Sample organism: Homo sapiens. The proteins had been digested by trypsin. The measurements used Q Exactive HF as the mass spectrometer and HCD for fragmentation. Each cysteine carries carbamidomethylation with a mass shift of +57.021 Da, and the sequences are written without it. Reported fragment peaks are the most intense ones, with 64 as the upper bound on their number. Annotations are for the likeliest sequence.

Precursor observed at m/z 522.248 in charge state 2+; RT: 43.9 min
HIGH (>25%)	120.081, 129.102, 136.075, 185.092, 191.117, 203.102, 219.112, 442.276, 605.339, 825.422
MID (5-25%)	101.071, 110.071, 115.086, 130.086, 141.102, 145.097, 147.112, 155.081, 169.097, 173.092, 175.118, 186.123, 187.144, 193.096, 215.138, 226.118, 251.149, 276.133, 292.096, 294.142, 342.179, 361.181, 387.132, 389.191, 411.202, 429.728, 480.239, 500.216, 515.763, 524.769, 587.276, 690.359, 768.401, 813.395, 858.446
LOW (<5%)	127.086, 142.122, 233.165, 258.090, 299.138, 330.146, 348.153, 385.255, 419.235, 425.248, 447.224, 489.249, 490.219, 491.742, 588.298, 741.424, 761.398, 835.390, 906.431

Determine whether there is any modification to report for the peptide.
None.

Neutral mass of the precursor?
1042.481 Da, from (m/z − 1.00728) × 2.

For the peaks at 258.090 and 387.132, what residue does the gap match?
The gap comes to 129.042. The residue that fits is glutamate (E), residue mass 129.043.

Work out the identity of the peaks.
immonium F 120.081 | y2-H2O 185.092 | y2 203.102 | b2 258.090 | internal PPF 342.179 | b3 387.132 | y4 447.224 | b4 500.216

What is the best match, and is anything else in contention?
CPELPPFPS, firm, 98%

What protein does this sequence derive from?
Protein ERGIC-53 (LMAN1, P49257), residues 466 to 474.